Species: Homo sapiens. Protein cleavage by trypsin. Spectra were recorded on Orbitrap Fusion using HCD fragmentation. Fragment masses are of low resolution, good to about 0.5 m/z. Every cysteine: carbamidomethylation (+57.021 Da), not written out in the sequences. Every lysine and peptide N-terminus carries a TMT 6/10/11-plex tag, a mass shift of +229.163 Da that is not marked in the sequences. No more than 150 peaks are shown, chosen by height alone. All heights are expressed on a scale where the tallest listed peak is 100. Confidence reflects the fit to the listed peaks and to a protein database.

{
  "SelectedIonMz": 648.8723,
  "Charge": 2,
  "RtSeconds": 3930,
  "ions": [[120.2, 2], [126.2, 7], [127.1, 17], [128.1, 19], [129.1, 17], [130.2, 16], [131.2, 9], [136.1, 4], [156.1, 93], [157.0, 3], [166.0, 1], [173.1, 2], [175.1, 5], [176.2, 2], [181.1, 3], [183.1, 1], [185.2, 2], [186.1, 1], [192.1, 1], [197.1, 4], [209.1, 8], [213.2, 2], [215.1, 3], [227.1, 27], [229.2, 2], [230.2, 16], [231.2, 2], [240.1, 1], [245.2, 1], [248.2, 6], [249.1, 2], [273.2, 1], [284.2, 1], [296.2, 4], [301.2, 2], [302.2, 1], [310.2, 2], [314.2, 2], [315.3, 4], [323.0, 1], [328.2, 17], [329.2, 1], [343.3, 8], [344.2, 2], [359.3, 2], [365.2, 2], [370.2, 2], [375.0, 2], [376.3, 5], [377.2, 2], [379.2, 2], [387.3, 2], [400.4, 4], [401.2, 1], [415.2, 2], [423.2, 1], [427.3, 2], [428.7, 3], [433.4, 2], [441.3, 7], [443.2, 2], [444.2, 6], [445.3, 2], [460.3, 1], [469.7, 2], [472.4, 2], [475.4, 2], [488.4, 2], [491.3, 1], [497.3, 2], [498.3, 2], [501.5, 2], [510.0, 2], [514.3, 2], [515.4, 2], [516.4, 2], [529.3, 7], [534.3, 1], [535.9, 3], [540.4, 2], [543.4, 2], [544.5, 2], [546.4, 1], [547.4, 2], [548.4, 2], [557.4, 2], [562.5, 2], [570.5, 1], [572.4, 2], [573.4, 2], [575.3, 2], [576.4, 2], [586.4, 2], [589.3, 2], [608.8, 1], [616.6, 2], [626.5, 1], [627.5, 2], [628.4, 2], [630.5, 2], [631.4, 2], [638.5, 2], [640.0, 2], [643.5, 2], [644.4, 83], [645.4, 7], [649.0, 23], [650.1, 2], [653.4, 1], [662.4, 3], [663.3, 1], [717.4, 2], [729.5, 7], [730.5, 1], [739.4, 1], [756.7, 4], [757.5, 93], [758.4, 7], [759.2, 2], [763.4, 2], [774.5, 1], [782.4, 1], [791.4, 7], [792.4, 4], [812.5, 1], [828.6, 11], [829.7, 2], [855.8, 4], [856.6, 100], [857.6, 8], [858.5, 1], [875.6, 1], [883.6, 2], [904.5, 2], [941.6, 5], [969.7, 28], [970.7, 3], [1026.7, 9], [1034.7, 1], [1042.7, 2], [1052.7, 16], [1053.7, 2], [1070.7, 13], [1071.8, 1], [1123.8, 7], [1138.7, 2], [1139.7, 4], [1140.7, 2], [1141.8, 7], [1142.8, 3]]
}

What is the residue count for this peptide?
Peptide length = 10 residues.

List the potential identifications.
LTISSPLEAH
Estimated confidence: very strong

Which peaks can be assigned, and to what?
156.1 [y(1)], 209.1 [y(2)-H2O], 227.1 [y(2)], 315.3 [a(1)], 343.3 [b(1)], 444.2 [b(2)], 445.3 [b(2) iso1], 529.3 [a(3)], 644.4 [b(4)], 645.4 [b(4) iso1], 828.6 [b(6)], 829.7 [b(6) iso1], 941.6 [b(7)], 1052.7 [b(8)-H2O], 1053.7 [b(8)-H2O iso1], 1070.7 [b(8)], 1071.8 [b(8) iso1], 1123.8 [b(9)-H2O], 1141.8 [b(9)], 1142.8 [b(9) iso1]

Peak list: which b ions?
b1, b2, b4, b6, b7, b8 and b9.